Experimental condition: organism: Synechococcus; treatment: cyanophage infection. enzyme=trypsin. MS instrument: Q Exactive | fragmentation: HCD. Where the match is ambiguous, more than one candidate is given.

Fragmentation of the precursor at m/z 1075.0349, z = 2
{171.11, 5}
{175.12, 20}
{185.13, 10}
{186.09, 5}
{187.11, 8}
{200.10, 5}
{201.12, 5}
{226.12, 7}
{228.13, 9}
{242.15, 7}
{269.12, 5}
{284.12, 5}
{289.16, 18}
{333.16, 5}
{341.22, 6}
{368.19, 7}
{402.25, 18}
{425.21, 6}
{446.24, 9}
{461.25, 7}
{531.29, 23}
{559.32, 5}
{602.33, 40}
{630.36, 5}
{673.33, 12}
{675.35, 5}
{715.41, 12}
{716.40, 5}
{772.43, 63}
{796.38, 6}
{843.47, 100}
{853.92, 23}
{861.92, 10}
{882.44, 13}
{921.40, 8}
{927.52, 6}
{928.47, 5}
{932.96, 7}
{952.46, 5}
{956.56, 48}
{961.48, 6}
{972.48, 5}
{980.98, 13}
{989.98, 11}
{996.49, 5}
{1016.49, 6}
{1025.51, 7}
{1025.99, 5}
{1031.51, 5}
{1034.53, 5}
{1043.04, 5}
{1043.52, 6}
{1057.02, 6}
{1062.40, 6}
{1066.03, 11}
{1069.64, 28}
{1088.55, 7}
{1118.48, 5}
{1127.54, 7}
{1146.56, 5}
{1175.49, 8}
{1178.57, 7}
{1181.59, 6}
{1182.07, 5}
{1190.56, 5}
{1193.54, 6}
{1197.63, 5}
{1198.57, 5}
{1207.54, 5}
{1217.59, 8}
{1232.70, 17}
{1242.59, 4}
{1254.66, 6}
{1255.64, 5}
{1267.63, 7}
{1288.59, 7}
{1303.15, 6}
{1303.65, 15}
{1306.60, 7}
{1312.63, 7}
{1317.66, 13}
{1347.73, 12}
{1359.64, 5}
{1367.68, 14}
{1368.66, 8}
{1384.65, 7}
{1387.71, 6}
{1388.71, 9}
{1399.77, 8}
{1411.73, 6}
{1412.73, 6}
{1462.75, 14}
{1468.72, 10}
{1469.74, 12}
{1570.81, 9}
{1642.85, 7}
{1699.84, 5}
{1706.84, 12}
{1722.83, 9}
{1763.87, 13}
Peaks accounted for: 175.12 is y1, 289.16 is y2, 402.25 is y3, 531.29 is y4, 602.33 is y5, 715.41 is y6, 772.43 is y7, 843.47 is y8, 956.56 is y9, 1069.64 is y10, 1232.70 is y11, 1347.73 is y12, 1462.75 is y13, 1706.84 is y15, 853.92 is y15 2+, 1763.87 is y16, 882.44 is y16 2+, 932.96 is y17 2+, 961.48 is y18 2+, 989.98 is y19 2+, 1025.51 is y20 2+, 171.11 is b2, 228.13 is b3, 1306.60 is b13, 1642.85 is y15-CH4SO, 952.46 is y18-H2O 2+, 980.98 is y19-H2O 2+, 1016.49 is y20-H2O 2+, 368.19 is b5-H2O, 425.21 is b6-H2O, 1288.59 is b13-H2O, 1359.64 is b14-H2O, 1043.04 is parent-CH4SO 2+, 1066.03 is parent-H2O 2+, 185.13 is internal IA, 186.09 is internal AGG, 242.15 is internal IAG
First choice: VAGGTGPM[Oxidation]DDYLIAGLAEINR
Estimated confidence: 90%
Close rivals: VAGGTGP[Oxidation]MDDYLIAGLAEINR (confidence 10%)
Too few site-determining ions to place the modification firmly.
Modifications: oxidation on M8
Explained intensity: 59%
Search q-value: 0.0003
Neutral mass: 2148.055 Da
Cleavage: one end was not made by the enzyme